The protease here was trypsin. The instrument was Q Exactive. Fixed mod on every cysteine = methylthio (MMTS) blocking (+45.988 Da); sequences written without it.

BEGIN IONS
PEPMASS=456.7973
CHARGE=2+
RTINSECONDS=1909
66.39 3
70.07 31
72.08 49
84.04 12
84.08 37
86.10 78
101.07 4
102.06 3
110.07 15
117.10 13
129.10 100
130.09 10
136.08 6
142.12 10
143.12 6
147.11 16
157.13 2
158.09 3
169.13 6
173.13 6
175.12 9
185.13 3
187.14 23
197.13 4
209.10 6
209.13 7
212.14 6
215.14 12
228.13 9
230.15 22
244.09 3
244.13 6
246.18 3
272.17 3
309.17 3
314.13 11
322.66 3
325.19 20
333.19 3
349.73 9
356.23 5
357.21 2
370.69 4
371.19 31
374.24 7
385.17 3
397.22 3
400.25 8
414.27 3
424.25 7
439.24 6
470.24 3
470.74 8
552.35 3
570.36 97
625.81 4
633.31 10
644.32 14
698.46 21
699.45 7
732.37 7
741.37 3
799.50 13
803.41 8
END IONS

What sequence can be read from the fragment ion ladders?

Converting the precursor at m/z 456.7973 (2+) to neutral mass gives 911.580 Da.

The y series is read from the C-terminus and starts from water plus a proton (19.018):
y1 147.11: +128.09 = K
y2 246.18: +99.07 = V
y3 374.24: +128.06 = Q
y5 570.36: +196.12 = a gap that fits P + V (order open)
y6 698.46: +128.10 = K
y7 799.50: +101.04 = T
Final y -> MH+: 113.09 = L/I

These singly charged ions give only part of the sequence: LTK{196.12}QVK. Any L could be I.

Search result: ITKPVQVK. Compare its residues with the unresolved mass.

196.12 = PV (calculated 196.121)
The peptide's calculated mass is 911.580 Da.

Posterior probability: 99%
Ions assigned: {"147.11": "y1 +K", "246.18": "y2 +V", "374.24": "y3 +Q", "570.36": "y5 +PV", "698.46": "y6 +K", "349.73": "y6++", "799.50": "y7 +T", "400.25": "y7++", "215.14": "b2 +IT", "129.10": "y1-H2O", "130.09": "y1-NH3", "356.23": "y3-H2O", "357.21": "y3-NH3", "197.13": "b2-H2O", "187.14": "a2", "212.14": "int TK-H2O", "228.13": "int VQ", "230.15": "int TK", "325.19": "int PVQ", "424.25": "int PVQV", "70.07": "immonium P", "72.08": "immonium V", "84.04": "immonium Q-NH3", "84.08": "immonium K-NH3", "86.10": "immonium L/I", "101.07": "immonium Q"}